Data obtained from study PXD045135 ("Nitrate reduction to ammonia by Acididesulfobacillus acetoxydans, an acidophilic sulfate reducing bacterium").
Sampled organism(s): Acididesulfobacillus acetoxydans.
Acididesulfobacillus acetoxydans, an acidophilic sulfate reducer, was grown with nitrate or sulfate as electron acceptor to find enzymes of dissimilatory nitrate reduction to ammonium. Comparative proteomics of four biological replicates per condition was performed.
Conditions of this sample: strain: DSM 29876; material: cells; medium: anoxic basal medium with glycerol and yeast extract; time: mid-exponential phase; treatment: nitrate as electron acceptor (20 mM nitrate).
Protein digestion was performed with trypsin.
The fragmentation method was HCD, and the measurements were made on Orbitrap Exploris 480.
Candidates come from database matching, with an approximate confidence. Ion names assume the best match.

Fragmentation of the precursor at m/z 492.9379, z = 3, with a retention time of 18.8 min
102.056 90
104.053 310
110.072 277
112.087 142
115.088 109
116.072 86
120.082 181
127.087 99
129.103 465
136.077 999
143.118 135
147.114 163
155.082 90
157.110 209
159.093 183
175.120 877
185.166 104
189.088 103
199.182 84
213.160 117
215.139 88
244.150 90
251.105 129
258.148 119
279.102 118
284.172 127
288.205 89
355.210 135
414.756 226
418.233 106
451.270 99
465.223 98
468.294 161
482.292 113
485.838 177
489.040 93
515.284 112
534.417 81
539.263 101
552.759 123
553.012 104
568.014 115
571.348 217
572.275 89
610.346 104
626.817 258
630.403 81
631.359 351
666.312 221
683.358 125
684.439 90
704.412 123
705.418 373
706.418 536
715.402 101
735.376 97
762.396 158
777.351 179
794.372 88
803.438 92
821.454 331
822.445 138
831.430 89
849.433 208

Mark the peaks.
147.114: y1, 284.172: y2, 355.210: y3, 468.294: y4, 631.359: y5, 762.396: y6, 849.433: y7, 189.088: b2, 159.093: b3++, 418.233: b4, 515.284: b5, 258.148: b5++, 715.402: b7, 129.103: y1-H2O, 451.270: y4-NH3, 831.430: y7-H2O, 104.053: imm. M, 110.072: imm. H, 136.077: imm. Y

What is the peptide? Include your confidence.
TSKTPLSMYLAHK, 0.99

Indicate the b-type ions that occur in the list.
b2, b3, b4, b5 and b7.

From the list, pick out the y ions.
y1, y2, y3, y4, y5, y6 and y7.